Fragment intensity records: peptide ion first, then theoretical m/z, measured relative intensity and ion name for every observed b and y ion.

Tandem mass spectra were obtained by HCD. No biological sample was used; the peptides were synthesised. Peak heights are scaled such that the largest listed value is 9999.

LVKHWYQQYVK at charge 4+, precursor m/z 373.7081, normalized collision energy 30
• 147.113[9999] = y1
• 205.126[176] = y3^2
• 213.160[1416] = b2
• 246.181[6655] = y2
• 332.700[183] = b5^2
• 409.245[2308] = y3
• 414.232[1335] = b6^2
• 478.261[1051] = b7^2
• 664.393[681] = b5
• 827.456[366] = b6

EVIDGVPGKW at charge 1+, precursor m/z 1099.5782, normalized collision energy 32
• 229.118[597] = b2
• 333.192[1446] = y2
• 390.214[715] = y3
• 487.266[9999] = y4
• 514.251[915] = b5
• 643.356[320] = y6
• 758.383[292] = y7

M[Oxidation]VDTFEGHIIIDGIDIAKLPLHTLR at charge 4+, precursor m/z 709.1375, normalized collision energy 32
• 175.119[784] = y1
• 247.111[1797] = b2
• 362.138[914] = b3
• 368.727[1041] = y6^2
• 389.251[445] = y3
• 425.269[489] = y7^2
• 463.186[396] = b4
• 467.192[1387] = b8^2
• 489.316[459] = y8^2
• 523.734[478] = b9^2
• 524.835[702] = y9^2
• 526.310[657] = y4
• 580.276[250] = b10^2
• 581.377[682] = y10^2
• 610.254[200] = b5
• 638.890[1021] = y11^2
• 639.394[894] = y5
• 680.077[353] = y18^3
• 699.084[612] = y19^3
• 723.943[1680] = y13^2
• 736.446[9999] = y6
• 742.099[405] = y20^3
• 781.457[1949] = y14^2
• 791.121[744] = y21^3
• 824.804[1229] = y22^3
• 836.898[504] = b15^2
• 837.999[2390] = y15^2
• 849.531[2800] = y7
• 863.146[3852] = y23^3
• 894.541[4235] = y16^2
• 896.169[690] = y24^3
• 933.377[297] = b8
• 951.083[1525] = y17^2
• 977.625[1712] = y8
• 1019.612[382] = y18^2
• 1048.123[259] = y19^2
• 1048.663[1496] = y9
• 1112.644[234] = y20^2
• 1276.774[414] = y11

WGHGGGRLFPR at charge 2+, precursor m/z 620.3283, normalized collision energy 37
• 175.119[9999] = y1
• 272.172[6186] = y2
• 381.167[6088] = b3
• 401.738[792] = y7^2
• 419.240[1710] = y3
• 430.248[1694] = y8^2
• 438.188[1734] = b4
• 484.746[1371] = b9^2
• 498.778[7006] = y9^2
• 527.289[8373] = y10^2
• 532.324[3237] = y4
• 533.273[818] = b10^2
• 708.332[2976] = b7
• 821.417[1454] = b8
• 859.490[2724] = y8
• 968.485[2093] = b9
• 1053.570[840] = y10
• 1065.538[1590] = b10

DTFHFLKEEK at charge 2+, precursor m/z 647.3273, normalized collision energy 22
• 147.113[2707] = y1
• 217.082[829] = b2
• 276.155[7489] = y2
• 405.198[1832] = y3
• 465.756[4650] = y7^2
• 501.209[3349] = b4
• 509.753[294] = b8^2
• 533.293[1495] = y4
• 539.290[6235] = y8^2
• 574.275[1974] = b9^2
• 589.814[9999] = y9^2
• 646.377[2010] = y5
• 761.362[2044] = b6
• 793.445[3855] = y6
• 889.457[1313] = b7
• 930.504[2306] = y7
• 1018.499[3410] = b8
• 1077.573[587] = y8
• 1147.542[2372] = b9

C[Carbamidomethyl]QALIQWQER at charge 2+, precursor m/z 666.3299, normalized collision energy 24
• 175.119[669] = y1
• 289.096[6718] = b2
• 304.162[991] = y2
• 360.134[8061] = b3
• 430.225[147] = y6^2
• 432.220[1814] = y3
• 473.218[5790] = b4
• 586.302[2998] = b5
• 618.299[4301] = y4
• 714.360[1090] = b6
• 746.358[9999] = y5
• 859.442[8734] = y6
• 900.440[562] = b7
• 972.526[5483] = y7
• 1028.498[535] = b8
• 1043.563[9223] = y8
• 1171.622[177] = y9

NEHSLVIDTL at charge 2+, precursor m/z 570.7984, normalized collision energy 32
• 132.102[2600] = y1
• 233.150[4467] = y2
• 244.093[153] = b2
• 348.177[279] = y3
• 381.152[2110] = b3
• 454.727[98] = b8^2
• 468.184[3029] = b4
• 505.251[223] = b9^2
• 581.268[4846] = b5
• 680.336[9999] = b6
• 793.420[1980] = b7
• 908.447[3008] = b8
• 1009.495[394] = b9

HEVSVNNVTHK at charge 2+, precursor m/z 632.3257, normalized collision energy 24
• 147.113[426] = y1
• 267.109[9896] = b2
• 284.172[1714] = y2
• 366.177[3464] = b3
• 385.219[1021] = y3
• 453.209[590] = b4
• 552.278[660] = b5
• 559.273[2048] = b10^2
• 563.796[2309] = y10^2
• 712.374[1902] = y6
• 811.442[494] = y7
• 879.432[1235] = b8
• 898.474[4472] = y8
• 980.480[1734] = b9
• 997.543[9999] = y9
• 1117.538[441] = b10
• 1126.585[3164] = y10

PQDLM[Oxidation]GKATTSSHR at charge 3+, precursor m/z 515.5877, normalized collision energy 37
• 175.119[3503] = y1
• 226.119[3466] = b2
• 341.146[3056] = b3
• 399.210[709] = y3
• 444.238[464] = y8^2
• 454.230[1727] = b4
• 472.749[542] = y9^2
• 486.242[3894] = y4
• 546.267[1201] = y10^2
• 587.290[5493] = y5
• 601.265[573] = b5
• 602.809[1286] = y11^2
• 660.322[1905] = y12^2
• 688.337[7870] = y6
• 724.352[1224] = y13^2
• 759.374[9999] = y7
• 944.491[3254] = y9

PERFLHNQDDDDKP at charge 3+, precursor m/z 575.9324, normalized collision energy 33
• 116.071[9999] = y1
• 227.103[298] = b2
• 244.166[678] = y2
• 359.193[556] = y3
• 383.204[882] = b3
• 390.711[1739] = b6^2
• 447.733[1797] = b7^2
• 511.762[1590] = b8^2
• 530.272[685] = b4
• 569.275[1532] = b9^2
• 626.789[2293] = b10^2
• 643.356[2474] = b5
• 684.302[5063] = b11^2
• 704.273[232] = y6
• 741.816[8212] = b12^2
• 750.347[239] = y12^2
• 780.415[3554] = b6
• 805.863[3215] = b13^2
• 814.869[1174] = y13^2
• 832.332[206] = y7
• 894.458[1205] = b7
• 946.375[362] = y8
• 1022.517[312] = b8
• 1137.544[268] = b9
• 1252.571[127] = b10
• 1367.597[229] = b11
• 1482.624[355] = b12

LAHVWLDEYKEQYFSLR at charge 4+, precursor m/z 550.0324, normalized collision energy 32
• 175.119[2330] = y1
• 185.128[316] = b2
• 261.655[548] = y4^2
• 288.203[1293] = y2
• 304.171[1867] = b5^2
• 322.187[5185] = b3
• 375.235[9999] = y3
• 418.227[296] = b7^2
• 421.256[4477] = b4
• 522.303[8935] = y4
• 535.785[2727] = y8^2
• 607.335[5414] = b5
• 617.317[4187] = y9^2
• 681.838[1618] = y10^2
• 685.367[2878] = y5
• 692.848[922] = b11^2
• 720.419[1359] = b6
• 739.352[5400] = y11^2
• 756.878[1138] = b12^2
• 795.894[862] = y12^2
• 813.425[2641] = y6
• 835.446[1202] = b7
• 938.467[579] = y14^2
• 942.468[4624] = y7
• 964.489[970] = b8
• 1070.563[1132] = y8
• 1127.552[994] = b9

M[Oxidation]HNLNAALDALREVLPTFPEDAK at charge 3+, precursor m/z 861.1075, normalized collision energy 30
• 147.113[4262] = y1
• 218.150[5248] = y2
• 285.102[8276] = b2
• 333.177[2314] = y3
• 399.145[2951] = b3
• 512.229[1252] = b4
• 559.272[9999] = y5
• 626.271[1340] = b5
• 697.309[1294] = b6
• 701.372[1470] = y12^2
• 733.364[2502] = b13^2
• 782.899[3667] = b14^2
• 793.433[2273] = y14^2
• 839.441[3010] = b15^2
• 904.441[6220] = y8
• 943.007[1369] = y17^2
• 978.525[2505] = y18^2
• 1017.525[2108] = y9
• 1035.547[4738] = y19^2
• 1092.089[4665] = y20^2
• 1149.110[7514] = y21^2

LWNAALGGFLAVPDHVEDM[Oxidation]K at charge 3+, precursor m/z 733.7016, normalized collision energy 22
• 294.148[649] = y2
• 300.171[4899] = b2
• 409.175[85] = y3
• 414.214[1449] = b3
• 485.251[1470] = b4
• 493.716[714] = y8^2
• 543.250[397] = y9^2
• 556.288[1241] = b5
• 578.769[127] = y10^2
• 635.311[396] = y11^2
• 669.372[1277] = b6
• 708.845[103] = y12^2
• 726.393[345] = b7
• 737.356[1135] = y13^2
• 765.867[6430] = y14^2
• 783.415[82] = b8
• 822.409[3745] = y15^2
• 857.927[4509] = y16^2
• 893.446[3010] = y17^2
• 930.483[205] = b9
• 950.467[9999] = y18^2
• 986.425[2467] = y8
• 1043.507[427] = y19^2
• 1085.493[482] = y9
• 1114.604[246] = b11
• 1156.530[487] = y10
• 1269.614[90] = y11

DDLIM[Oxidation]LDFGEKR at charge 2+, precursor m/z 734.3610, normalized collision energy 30
• 175.119[1400] = y1
• 231.061[1568] = b2
• 303.214[2221] = y2
• 344.145[9999] = b3
• 432.257[329] = y3
• 457.229[2490] = b4
• 489.278[1113] = y4
• 506.250[2846] = y8^2
• 562.792[3479] = y9^2
• 604.265[1632] = b5
• 619.334[2406] = y10^2
• 636.346[5097] = y5
• 676.848[785] = y11^2
• 717.349[417] = b6
• 751.373[4968] = y6
• 832.376[330] = b7
• 864.457[6254] = y7
• 1011.493[9384] = y8
• 1124.577[2098] = y9